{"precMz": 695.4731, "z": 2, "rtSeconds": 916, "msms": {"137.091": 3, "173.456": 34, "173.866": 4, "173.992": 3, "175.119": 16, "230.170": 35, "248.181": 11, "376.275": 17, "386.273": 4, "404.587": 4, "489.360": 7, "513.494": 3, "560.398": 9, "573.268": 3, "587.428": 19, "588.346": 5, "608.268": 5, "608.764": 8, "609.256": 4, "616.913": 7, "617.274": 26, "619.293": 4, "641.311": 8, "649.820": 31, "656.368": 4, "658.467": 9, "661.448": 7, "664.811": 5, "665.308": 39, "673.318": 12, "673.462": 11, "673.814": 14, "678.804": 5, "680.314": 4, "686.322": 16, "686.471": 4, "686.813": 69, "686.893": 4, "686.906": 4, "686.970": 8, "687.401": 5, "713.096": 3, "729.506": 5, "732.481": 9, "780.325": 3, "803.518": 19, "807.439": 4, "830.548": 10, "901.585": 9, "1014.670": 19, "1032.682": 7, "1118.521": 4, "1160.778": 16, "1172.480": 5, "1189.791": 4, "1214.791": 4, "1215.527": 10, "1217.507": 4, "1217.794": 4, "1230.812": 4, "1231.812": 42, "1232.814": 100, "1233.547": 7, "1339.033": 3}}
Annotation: 376.275 = y1 +K[TMT6plex]; 489.360 = y2 +L; 560.398 = y3 +A; 661.448 = y4 +T; 732.481 = y5 +A; 803.518 = y6 +A; 587.428 = b1 +[TMT6plex]-K[TMT6plex]; 658.467 = b2 +A; 729.506 = b3 +A; 830.548 = b4 +T; 901.585 = b5 +A; 1014.670 = b6 +L; 686.471 = precursor-H2O^2+; 230.170 = intact tag
Top hit: [TMT6plex]-K[TMT6plex]AATALK[TMT6plex] (99%)
Mods: a TMT 6/10/11-plex tag on the N-terminus, a TMT 6/10/11-plex tag on K1 and a TMT 6/10/11-plex tag on K7
Monoisotopic mass: 1388.9324 Da
Error: -0.5 ppm
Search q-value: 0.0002
Species: Homo sapiens
Measured neutral mass: 1388.932 Da
Residues whose order the peaks leave open: none

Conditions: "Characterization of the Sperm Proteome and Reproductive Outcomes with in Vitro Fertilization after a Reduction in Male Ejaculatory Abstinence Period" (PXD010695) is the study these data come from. The sample material stems from Homo sapiens. Sample details: material: sperm from semen; clinical group: normal. Digestion protease: trypsin. The mass spectrometer used was Orbitrap Fusion, with HCD as the fragmentation method.